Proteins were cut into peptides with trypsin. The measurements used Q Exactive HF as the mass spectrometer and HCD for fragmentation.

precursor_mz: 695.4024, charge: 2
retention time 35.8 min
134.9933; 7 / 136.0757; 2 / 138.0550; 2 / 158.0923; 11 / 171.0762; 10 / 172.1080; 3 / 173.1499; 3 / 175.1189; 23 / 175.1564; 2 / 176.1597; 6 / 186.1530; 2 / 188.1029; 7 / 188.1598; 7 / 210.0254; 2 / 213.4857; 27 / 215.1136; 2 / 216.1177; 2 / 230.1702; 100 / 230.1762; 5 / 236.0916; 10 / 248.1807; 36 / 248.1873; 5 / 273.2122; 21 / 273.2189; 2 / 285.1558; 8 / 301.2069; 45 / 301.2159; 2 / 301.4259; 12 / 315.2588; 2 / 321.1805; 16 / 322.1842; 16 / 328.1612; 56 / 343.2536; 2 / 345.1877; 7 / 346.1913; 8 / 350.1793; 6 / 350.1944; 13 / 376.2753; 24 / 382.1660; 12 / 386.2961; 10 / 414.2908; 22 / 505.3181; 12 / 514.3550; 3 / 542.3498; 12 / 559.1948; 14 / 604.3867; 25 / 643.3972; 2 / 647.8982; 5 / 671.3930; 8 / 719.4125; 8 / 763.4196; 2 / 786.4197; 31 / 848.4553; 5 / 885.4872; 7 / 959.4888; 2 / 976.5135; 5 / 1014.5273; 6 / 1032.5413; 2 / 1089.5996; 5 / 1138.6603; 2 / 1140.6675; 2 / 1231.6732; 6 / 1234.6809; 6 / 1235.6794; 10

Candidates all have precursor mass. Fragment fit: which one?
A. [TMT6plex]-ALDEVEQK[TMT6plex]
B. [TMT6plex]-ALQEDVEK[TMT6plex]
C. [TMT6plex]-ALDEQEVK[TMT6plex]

Choice B, [TMT6plex]-ALQEDVEK[TMT6plex]. b and y ions that find a matching peak: 6 for A, 14 for B and 8 for C.

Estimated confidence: 0.99
Ions assigned:
230.1702 → cleaved tag
273.2122 → a1
301.2069 → b1
376.2753 → y1
386.2961 → a2
414.2908 → b2
505.3181 → y2
514.3550 → a3
542.3498 → b3
604.3867 → y3
643.3972 → a4
671.3930 → b4
719.4125 → y4
786.4197 → b5
848.4553 → y5
885.4872 → b6
959.4888 → y6-NH3
976.5135 → y6
1014.5273 → b7
1089.5996 → y7